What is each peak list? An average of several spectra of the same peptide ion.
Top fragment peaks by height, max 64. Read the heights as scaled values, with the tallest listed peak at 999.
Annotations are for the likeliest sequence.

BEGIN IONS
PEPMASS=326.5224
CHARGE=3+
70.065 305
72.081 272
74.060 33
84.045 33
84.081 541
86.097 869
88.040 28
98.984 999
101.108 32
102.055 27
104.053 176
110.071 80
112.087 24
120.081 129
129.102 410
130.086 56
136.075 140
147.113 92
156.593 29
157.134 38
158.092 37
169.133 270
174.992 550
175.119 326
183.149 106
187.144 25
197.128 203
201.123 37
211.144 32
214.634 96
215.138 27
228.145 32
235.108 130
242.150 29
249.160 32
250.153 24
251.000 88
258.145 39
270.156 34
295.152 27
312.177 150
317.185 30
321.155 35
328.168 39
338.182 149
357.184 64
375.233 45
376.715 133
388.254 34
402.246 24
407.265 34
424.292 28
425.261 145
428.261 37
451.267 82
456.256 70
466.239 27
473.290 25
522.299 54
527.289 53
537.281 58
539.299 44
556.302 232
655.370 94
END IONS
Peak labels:
y1 175.119
y2 338.182
y3 451.267
y4 522.299
b2 228.145
b3 357.184
b4 456.256
b5 527.289
y1-NH3 158.092
y2-NH3 321.155
b6-NH3 2+ 312.177
a4 428.261
imm. V 72.081
imm. E-H2O 84.045
imm. L/I 86.097
imm. E 102.055
imm. R-NH3 112.087
imm. Y 136.075
Top candidate: AREVALYR
Certainty: 0.99
PTMs: none
Theoretical neutral mass: 976.5454 Da
Matched intensity: 30%
Cleavages seen: 6 of 7

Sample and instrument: The biological source of the sample is Escherichia coli. Precursors were fragmented using HCD.